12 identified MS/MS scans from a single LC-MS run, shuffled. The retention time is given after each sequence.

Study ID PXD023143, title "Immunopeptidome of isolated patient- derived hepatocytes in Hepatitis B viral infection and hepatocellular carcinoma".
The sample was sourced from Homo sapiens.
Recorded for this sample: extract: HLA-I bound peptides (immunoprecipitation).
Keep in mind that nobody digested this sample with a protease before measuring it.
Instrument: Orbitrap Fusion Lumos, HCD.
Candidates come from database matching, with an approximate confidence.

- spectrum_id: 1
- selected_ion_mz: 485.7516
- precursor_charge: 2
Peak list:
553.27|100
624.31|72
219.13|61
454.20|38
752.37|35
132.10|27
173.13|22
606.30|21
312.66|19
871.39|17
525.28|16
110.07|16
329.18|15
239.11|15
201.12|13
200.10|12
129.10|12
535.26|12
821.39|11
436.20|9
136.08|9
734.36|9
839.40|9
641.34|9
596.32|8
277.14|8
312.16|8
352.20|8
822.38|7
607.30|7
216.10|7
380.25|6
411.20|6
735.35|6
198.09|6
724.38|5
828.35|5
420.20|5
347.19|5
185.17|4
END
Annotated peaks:
132.10 y1
219.13 y2
347.19 y3
239.11 b2
454.20 b4
553.27 b5
277.14 b5(2+)
624.31 b6
312.66 b6(2+)
752.37 b7
839.40 b8
420.20 b8(2+)
201.12 y2-H2O
329.18 y3-H2O
436.20 b4-H2O
535.26 b5-H2O
606.30 b6-H2O
734.36 b7-H2O
821.39 b8-H2O
411.20 b8-H2O(2+)
525.28 a5
596.32 a6
724.38 a7
198.09 internal TN-H2O
200.10 internal AQ
216.10 internal TN
110.07 imm. H
Candidate: HTTNVAQSI [almost certain, 99%]
tR = 36.0 min

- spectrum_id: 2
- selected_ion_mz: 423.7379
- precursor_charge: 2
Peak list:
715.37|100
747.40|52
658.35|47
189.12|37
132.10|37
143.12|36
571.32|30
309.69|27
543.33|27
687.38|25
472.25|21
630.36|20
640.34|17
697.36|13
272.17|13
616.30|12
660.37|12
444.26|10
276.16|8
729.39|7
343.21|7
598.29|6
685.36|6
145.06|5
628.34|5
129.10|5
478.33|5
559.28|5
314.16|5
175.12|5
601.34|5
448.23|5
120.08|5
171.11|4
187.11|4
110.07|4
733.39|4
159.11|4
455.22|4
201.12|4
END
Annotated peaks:
132.10 y1
189.12 y2
276.16 y3
660.37 y6
747.40 y7
187.11 b2
343.21 b3
472.25 b4
571.32 b5
658.35 b6
715.37 b7
171.11 y2-H2O
729.39 y7-H2O
455.22 b4-NH3
640.34 b6-H2O
697.36 b7-H2O
159.11 a2
444.26 a4
543.33 a5
630.36 a6
687.38 a7
145.06 internal SG
Candidate: VSREVSGI [almost certain, 99%]
tR = 35.5 min

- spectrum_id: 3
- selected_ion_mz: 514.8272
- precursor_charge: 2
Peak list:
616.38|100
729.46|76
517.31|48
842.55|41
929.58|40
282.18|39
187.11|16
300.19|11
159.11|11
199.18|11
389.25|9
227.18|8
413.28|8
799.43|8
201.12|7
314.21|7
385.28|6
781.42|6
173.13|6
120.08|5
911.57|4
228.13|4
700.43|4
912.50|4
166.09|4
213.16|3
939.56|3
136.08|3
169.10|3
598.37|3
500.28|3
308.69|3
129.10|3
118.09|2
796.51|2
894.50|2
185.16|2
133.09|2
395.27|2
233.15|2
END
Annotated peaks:
233.15 y2
389.25 y3
517.31 y4
616.38 y5
308.69 y5(2+)
729.46 y6
842.55 y7
929.58 y8
187.11 b2
300.19 b3
413.28 b4
796.51 b7
500.28 y4-NH3
598.37 y5-H2O
911.57 y8-H2O
169.10 b2-H2O
282.18 b3-H2O
395.27 b4-H2O
159.11 a2
385.28 a4
173.13 internal SL-CO
185.16 internal LV-CO
199.18 internal LL-CO
201.12 internal SL
213.16 internal LV
227.18 internal LL
228.13 internal VQ
314.21 internal SLL
Candidate: VSLLVQRTI [almost certain, 99%]
tR = 62.4 min

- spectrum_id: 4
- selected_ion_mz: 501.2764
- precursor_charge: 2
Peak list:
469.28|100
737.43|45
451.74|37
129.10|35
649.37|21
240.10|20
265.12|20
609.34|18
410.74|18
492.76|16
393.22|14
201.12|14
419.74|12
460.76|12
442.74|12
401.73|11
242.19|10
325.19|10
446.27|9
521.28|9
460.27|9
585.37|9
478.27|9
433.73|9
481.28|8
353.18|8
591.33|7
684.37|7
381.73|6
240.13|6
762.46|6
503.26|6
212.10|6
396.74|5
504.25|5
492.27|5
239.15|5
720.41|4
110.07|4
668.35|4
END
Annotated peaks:
265.12 y2
393.22 y3
521.28 y4
649.37 y5
325.19 y5(2+)
762.46 y6
381.73 y6(2+)
240.10 b2
353.18 b3
481.28 b4
609.34 b5
737.43 b6
442.74 b7(2+)
201.12 y2-CH4SO
503.26 y4-H2O
504.25 y4-NH3
585.37 y5-CH4SO
591.33 b5-H2O
720.41 b6-NH3
433.73 b7-H2O(2+)
212.10 a2
469.28 precursor-CH4SO(2+)
492.27 precursor-H2O(2+)
492.76 precursor-NH3(2+)
242.19 internal LK
Candidate: (-17.03)-QQLKQKM(+15.99)V [almost certain, 99%]
tR = 29.2 min

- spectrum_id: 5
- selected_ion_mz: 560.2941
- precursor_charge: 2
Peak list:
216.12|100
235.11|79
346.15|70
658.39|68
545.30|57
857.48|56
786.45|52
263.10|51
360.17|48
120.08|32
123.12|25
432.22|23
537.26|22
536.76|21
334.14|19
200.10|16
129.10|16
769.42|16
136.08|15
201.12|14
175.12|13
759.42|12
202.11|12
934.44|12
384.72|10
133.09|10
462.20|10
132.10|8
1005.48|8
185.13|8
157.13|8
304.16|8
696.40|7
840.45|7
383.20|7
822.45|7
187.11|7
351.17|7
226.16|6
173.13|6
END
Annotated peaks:
175.12 y1
304.16 y2
432.22 y3
545.30 y4
658.39 y5
786.45 y6
857.48 y7
263.10 b2
334.14 b3
462.20 b4
769.42 y6-NH3
384.72 y6-H2O(2+)
840.45 y7-NH3
235.11 a2
200.10 internal AQ
120.08 imm. F
Candidate: DFAQLLQER [almost certain, 99%]
tR = 71.3 min

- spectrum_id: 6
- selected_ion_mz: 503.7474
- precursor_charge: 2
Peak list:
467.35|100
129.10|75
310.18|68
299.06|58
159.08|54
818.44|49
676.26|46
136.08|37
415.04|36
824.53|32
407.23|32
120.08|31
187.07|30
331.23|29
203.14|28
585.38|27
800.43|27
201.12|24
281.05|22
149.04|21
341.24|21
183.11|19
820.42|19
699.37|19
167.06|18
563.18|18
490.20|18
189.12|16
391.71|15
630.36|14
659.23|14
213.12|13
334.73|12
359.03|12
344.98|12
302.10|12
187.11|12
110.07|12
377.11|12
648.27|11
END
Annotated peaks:
203.14 y2
331.23 y3
820.42 y7
187.07 b2
302.10 b3
563.18 b5
676.26 b6
659.23 b6-NH3
159.08 a2
648.27 a6
377.11 internal DM(+15.99)N
490.20 internal DM(+15.99)NI
Candidate: DADM(+15.99)NIKIA [almost certain, 99%]
tR = 43.0 min

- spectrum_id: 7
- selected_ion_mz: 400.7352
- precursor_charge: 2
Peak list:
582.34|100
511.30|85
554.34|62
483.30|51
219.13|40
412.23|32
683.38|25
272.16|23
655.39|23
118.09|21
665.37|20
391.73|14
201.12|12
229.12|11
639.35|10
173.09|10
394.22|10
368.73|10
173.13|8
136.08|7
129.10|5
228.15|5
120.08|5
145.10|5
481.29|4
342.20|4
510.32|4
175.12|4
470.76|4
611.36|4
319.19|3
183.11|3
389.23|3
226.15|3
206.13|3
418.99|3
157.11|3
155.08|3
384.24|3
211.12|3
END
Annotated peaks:
118.09 y1
219.13 y2
228.15 b2
412.23 b4
511.30 b5
582.34 b6
683.38 b7
342.20 b7(2+)
201.12 y2-H2O
272.16 y3-H2O
211.12 b2-NH3
394.22 b4-H2O
665.37 b7-H2O
384.24 a4
483.30 a5
554.34 a6
655.39 a7
391.73 precursor-H2O(2+)
145.10 internal AT-CO
155.08 internal AT-H2O
173.09 internal AT
Candidate: RAPSVATV [almost certain, 99%]
tR = 35.1 min

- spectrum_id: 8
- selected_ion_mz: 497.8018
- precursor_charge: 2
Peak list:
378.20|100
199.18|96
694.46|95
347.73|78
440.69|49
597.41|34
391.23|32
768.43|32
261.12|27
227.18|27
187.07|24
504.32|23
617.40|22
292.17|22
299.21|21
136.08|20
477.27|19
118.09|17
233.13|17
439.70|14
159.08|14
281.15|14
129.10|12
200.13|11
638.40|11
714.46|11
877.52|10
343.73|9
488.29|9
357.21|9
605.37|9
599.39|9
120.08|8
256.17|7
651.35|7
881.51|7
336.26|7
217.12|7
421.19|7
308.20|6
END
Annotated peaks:
118.09 y1
281.15 y2
378.20 y3
477.27 y4
605.37 y5
768.43 y6
881.51 y7
227.18 b2
617.40 b5
714.46 b6
877.52 b7
599.39 b5-H2O
199.18 a2
233.13 internal PY-CO
261.12 internal PY
292.17 internal YK
391.23 internal YKV
488.29 internal YKVP
504.32 internal LYKV
136.08 imm. Y
Candidate: LLYKVPYV [almost certain, 99%]
tR = 70.2 min

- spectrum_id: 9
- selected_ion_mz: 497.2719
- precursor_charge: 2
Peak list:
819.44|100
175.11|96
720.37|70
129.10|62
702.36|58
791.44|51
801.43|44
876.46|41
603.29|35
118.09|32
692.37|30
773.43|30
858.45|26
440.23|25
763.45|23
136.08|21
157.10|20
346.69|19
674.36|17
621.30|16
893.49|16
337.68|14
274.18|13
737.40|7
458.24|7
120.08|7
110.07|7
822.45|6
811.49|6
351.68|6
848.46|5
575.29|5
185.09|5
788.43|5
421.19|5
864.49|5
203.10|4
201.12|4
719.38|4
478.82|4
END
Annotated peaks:
118.09 y1
175.11 y2
274.18 y3
763.45 y7
864.49 y8
458.24 b4
621.30 b5
720.37 b6
819.44 b7
876.46 b8
157.10 y2-H2O
440.23 b4-H2O
603.29 b5-H2O
702.36 b6-H2O
351.68 b6-H2O(2+)
801.43 b7-H2O
858.45 b8-H2O
203.10 a2
692.37 a6
791.44 a7
848.46 a8
136.08 imm. Y
Candidate: ETARYVVGV [almost certain, 99%]
tR = 49.7 min

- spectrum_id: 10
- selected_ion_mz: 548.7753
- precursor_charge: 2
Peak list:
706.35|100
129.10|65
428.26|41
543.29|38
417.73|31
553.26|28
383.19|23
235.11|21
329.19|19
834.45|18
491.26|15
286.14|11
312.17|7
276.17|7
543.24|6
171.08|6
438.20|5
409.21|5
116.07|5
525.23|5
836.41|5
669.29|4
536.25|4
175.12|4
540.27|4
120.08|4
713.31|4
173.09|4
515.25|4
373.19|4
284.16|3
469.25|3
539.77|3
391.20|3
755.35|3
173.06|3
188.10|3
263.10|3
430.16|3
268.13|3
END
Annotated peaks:
175.12 y1
329.19 y3
428.26 y4
543.29 y5
706.35 y6
834.45 y7
417.73 y7(2+)
491.26 y8(2+)
263.10 b2
391.20 b3
669.29 b5
312.17 y3-NH3
409.21 y7-NH3(2+)
373.19 b3-H2O
536.25 b4-H2O
235.11 a2
539.77 precursor-H2O(2+)
540.27 precursor-NH3(2+)
276.17 internal FK
120.08 imm. F
Candidate: DFKYDVPGR [almost certain, 99%]
tR = 45.6 min

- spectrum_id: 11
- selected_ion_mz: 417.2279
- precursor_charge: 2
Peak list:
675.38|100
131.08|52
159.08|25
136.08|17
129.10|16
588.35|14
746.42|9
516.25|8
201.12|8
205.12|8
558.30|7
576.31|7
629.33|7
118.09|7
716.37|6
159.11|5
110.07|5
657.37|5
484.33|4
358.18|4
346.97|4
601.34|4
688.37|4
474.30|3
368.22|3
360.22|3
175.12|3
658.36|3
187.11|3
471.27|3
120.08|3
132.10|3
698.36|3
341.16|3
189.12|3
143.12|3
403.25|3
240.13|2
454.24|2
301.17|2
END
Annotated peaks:
118.09 y1
205.12 y2
474.30 y4
588.35 y5
675.38 y6
746.42 y7
159.08 b2
516.25 b5
629.33 b6
716.37 b7
187.11 y2-H2O
657.37 y6-H2O
698.36 b7-H2O
131.08 a2
601.34 a6
688.37 a7
201.12 internal LS
358.18 internal SNR
471.27 internal SNRL
Candidate: SASNRLSV [almost certain, 99%]
tR = 34.8 min

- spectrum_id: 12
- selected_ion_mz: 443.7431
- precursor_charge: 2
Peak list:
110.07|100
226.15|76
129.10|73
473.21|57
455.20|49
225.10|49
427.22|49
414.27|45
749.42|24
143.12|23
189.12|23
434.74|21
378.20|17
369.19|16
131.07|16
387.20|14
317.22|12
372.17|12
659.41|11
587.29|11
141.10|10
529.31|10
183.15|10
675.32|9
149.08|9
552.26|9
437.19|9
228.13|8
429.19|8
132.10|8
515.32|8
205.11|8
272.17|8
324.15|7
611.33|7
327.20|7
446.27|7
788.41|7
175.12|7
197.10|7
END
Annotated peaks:
132.10 y1
189.12 y2
317.22 y3
414.27 y4
515.32 y5
749.42 y7
225.10 b2
372.17 b3
473.21 b4
378.20 b7(2+)
455.20 b4-H2O
552.26 b5-H2O
369.19 b7-H2O(2+)
197.10 a2
434.74 precursor-H2O(2+)
226.15 internal PK
327.20 internal TPK
110.07 imm. H
Candidate: HSFTPKGI [almost certain, 99%]
tR = 38.9 min